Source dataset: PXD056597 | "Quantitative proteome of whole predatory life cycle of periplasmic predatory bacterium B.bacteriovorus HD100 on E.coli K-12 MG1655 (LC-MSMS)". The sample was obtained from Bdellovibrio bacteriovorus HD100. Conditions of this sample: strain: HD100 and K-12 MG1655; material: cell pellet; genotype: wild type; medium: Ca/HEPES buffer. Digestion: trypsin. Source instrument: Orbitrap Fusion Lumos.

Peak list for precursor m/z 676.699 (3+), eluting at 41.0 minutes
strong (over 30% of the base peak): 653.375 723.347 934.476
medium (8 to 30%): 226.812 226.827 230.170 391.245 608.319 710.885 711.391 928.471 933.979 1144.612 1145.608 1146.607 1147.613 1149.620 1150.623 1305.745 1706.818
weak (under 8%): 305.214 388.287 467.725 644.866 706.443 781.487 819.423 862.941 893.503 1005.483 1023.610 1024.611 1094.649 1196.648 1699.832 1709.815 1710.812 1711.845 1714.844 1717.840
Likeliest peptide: [TMTpro]-STDDPNALESSK[TMTpro]R, probability 90%
Formula: C72[13C]14H144N20[15N]4O31 | Matched intensity: 53% | Backbone bonds with an ion: 5 of 12 | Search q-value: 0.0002 | Observed mass: 2027.075 Da
Ion assignments:
305.21,cleaved tag
391.25,y4 2+
608.32,b3
644.87,y9-NH3 2+
653.38,y9 2+
710.89,y10 2+
711.39,y10 2+ M+1
723.35,b4
781.49,y4
893.50,y5-NH3
1005.48,b7
1023.61,y6
1024.61,y6 M+1
1094.65,y7
1305.75,y9